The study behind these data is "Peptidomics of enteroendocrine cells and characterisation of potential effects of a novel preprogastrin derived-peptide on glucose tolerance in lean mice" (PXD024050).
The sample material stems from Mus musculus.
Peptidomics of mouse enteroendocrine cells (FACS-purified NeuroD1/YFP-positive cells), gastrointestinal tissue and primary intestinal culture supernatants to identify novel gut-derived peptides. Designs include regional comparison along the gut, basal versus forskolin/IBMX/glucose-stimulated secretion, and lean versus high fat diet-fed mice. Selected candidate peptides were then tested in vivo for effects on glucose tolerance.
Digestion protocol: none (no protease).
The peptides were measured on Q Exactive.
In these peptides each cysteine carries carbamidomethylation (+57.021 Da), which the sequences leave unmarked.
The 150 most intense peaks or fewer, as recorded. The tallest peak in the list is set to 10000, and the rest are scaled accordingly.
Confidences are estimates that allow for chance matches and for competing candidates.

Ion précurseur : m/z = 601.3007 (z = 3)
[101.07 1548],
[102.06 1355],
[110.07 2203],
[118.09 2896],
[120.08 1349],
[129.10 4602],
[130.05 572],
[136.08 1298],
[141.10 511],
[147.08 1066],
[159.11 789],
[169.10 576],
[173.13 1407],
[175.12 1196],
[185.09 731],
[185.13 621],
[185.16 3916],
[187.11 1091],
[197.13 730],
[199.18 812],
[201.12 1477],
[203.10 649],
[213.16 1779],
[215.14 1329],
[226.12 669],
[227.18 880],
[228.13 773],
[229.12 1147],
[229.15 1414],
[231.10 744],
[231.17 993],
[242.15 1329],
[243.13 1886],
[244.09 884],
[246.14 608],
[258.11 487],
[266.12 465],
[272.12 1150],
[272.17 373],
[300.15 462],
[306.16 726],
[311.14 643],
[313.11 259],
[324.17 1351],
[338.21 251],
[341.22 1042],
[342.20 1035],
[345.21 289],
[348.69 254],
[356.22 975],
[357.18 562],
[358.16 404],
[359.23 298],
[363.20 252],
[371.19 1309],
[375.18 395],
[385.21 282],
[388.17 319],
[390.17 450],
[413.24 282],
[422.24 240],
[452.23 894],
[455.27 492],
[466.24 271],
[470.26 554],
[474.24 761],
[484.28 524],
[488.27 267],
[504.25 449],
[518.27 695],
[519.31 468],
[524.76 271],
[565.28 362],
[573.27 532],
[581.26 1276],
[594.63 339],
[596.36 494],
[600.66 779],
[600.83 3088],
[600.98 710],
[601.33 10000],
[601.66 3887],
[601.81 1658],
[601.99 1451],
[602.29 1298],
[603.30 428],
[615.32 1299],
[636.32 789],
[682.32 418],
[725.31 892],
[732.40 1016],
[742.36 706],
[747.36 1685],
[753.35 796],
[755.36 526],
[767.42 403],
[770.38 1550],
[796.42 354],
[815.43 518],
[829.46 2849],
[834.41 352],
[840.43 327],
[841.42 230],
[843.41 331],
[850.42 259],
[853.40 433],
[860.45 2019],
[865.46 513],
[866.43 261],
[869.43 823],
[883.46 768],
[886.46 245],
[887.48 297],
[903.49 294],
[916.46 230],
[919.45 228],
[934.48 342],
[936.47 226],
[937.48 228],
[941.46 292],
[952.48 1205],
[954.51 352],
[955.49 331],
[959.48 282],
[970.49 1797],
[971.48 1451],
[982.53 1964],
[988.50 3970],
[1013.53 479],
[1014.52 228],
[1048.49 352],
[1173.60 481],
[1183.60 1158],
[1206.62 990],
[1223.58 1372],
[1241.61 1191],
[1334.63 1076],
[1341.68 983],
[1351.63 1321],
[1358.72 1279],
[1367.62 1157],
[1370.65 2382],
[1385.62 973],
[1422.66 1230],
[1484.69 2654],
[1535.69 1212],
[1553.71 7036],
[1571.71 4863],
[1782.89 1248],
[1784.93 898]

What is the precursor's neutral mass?
That works out to 1800.880 Da: (m/z − 1.00728) × 3.

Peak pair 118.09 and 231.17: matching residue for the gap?
Gap of 113.08 observed, consistent with residue mass 113.08 for leucine or isoleucine (L/I).

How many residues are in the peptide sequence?
Its length is 17 residues.

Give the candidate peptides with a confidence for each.
SVHQEGSKVSTTENSLV
Confidence in the match: high, 99%

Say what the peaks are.
118.09 → y1
231.17 → y2
850.42 → y8
187.11 → b2
324.17 → b3
452.23 → b4
581.26 → b5
725.31 → b7
853.40 → b8
952.48 → b9
1241.61 → b12
1370.65 → b13
1484.69 → b14
1571.71 → b15
213.16 → y2-H2O
169.10 → b2-H2O
306.16 → b3-H2O
934.48 → b9-H2O
1223.58 → b12-H2O
1553.71 → b15-H2O
834.41 → b16-NH3++
159.11 → a2
101.07 → Imm-Q
102.06 → Imm-E
110.07 → Imm-H

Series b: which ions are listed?
b2, b3, b4, b5, b7, b8, b9, b12, b13, b14 and b15.

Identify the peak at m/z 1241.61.
The ion b12 accounts for m/z 1241.61: the first 12 residues (SVHQEGSKVSTT), charge 1+.

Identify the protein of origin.
LIM domain and actin-binding protein 1 (Lima1, Q9ERG0), residues 315 to 331.

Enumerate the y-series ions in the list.
y1, y2 and y8.